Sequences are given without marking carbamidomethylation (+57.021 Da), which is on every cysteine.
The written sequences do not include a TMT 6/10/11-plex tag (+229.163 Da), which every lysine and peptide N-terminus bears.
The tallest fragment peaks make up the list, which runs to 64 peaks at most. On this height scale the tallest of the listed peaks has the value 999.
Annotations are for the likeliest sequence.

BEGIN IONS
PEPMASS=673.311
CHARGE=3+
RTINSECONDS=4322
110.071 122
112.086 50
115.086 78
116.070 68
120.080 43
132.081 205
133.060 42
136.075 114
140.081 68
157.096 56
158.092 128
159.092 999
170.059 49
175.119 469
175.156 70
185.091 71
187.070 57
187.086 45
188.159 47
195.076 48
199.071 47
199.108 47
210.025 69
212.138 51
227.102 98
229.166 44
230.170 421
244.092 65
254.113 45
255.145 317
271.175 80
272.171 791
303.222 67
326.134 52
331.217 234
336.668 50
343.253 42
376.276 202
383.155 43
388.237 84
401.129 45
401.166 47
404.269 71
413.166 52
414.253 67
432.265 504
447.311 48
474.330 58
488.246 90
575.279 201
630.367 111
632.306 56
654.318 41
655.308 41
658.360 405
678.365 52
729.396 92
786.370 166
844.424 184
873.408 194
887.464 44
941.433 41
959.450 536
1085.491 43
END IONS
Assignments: 175.119 y1 +R, 272.171 y2 +P, 488.246 y4 +SE, 575.279 y5 +S, 336.668 y6++ +P, 786.370 y7 +N, 873.408 y8 +S, 331.217 b1 +T, 432.265 b2 +T, 658.360 b4 +PE, 729.396 b5 +A, 844.424 b6 +D, 959.450 b7 +D, 158.092 y1-NH3, 255.145 y2-NH3, 654.318 y6-H2O, 655.308 y6-NH3, 414.253 b2-H2O, 941.433 b7-H2O, 303.222 a1, 404.269 a2, 630.367 a4, 157.096 internal-PS-CO, 185.091 internal-PS, 187.070 internal-AD, 199.108 internal-TP, 227.102 internal-PE, 401.166 internal-PSSE, 413.166 internal-PEAD, 112.086 R-NH3 immonium, 159.092 W immonium, 230.170 intact tag
Candidate: TTPEADDWSNPSSEPR (probable, 90%)
Mods: only the fixed ones
Monoisotopic mass: 2016.9228 Da
Intensity explained: 76%
Protein match: [Pyruvate dehydrogenase (acetyl-transferring)] kinase isozyme 3, mitochondrial (PDK3, Q15120)
Location: 382-397
Measured neutral mass: 2016.911 Da
Order not fixed by the main ion series: P3-E4, S13-E14

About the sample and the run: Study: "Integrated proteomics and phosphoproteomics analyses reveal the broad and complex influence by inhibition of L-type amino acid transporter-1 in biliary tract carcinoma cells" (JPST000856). Sample from Homo sapiens. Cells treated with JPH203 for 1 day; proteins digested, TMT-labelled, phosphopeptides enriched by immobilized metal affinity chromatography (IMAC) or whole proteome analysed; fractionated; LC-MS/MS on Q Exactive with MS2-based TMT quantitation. Sample conditions: strain: KKU-213; material: biliary tract cancer cells; extract: whole proteome. Digestion was done with trypsin. Spectra were acquired on Q Exactive.